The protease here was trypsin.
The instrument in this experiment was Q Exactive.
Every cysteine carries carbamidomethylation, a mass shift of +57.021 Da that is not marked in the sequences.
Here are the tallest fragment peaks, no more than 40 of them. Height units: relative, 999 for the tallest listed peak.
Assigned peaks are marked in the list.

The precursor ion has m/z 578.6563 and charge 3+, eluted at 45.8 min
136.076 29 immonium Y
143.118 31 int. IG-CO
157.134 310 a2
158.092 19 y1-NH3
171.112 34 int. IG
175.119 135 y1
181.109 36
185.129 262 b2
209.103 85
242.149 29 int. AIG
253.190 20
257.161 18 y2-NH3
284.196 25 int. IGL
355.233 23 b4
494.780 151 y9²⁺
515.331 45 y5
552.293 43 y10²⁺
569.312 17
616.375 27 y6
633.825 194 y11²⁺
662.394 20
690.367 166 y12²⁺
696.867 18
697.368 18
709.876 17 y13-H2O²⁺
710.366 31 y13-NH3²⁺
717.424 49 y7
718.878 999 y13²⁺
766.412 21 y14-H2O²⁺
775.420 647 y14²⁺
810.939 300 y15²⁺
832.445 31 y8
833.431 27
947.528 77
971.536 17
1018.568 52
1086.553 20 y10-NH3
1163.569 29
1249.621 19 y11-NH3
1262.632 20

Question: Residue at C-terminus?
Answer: Arginine, R.

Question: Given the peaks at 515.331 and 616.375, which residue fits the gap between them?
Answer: Spacing 101.044 -> threonine (T), residue mass 101.048.

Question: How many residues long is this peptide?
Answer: 16 amino acid residues.

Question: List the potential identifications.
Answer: LAIGLYDRDTTGALVR
ID confidence: almost certain
Other possibilities: nothing close

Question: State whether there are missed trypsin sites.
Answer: Total missed: 1 (after R8).